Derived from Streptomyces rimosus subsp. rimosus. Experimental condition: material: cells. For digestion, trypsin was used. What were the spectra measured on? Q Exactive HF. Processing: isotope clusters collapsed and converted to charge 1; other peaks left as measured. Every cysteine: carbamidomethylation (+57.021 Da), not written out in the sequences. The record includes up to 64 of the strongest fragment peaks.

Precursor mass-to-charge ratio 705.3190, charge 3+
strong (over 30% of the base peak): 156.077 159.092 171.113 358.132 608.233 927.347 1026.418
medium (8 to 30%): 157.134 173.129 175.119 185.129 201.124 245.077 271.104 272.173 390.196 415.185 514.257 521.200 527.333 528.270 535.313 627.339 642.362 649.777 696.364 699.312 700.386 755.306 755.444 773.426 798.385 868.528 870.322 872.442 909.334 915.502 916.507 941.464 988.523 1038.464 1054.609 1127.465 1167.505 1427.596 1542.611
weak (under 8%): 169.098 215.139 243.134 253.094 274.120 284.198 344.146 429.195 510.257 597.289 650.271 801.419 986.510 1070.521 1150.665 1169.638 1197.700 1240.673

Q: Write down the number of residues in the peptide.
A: Residue count: 19.

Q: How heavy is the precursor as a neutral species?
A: Take the m/z, subtract 1.00728, multiply what remains by 3, and you get 2112.935 Da.

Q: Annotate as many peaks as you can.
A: 927.35 y8+, 159.09 immonium W, 156.08 y1+, 608.23 y5+, 358.13 y3+, 171.11 b2+, 1026.42 y9+, 521.20 y4+, 271.10 y2+, 755.31 y6+, 528.27 b5+, 870.32 y7+, 173.13 internal TV-CO, 627.34 b6+, 245.08 internal ED, 1127.47 y10+, 909.33 y8-H2O+, 696.36 b7-H2O+, 201.12 internal TV, 185.13 internal AI, 157.13 internal AI-CO, 699.31 precursor-H2O+++, 253.09 y2-H2O+, 243.13 internal IE, 344.15 internal EDV, 1070.52 b10-H2O+, 215.14 internal IE-CO, 284.20 b3+, 274.12 internal SW, 510.26 b5-H2O+

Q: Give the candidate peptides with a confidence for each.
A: VAIEDVSSWTVGDFSYSDH - 99%

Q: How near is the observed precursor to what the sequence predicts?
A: That is an error of +3.6 ppm, since the calculated m/z is 705.3165.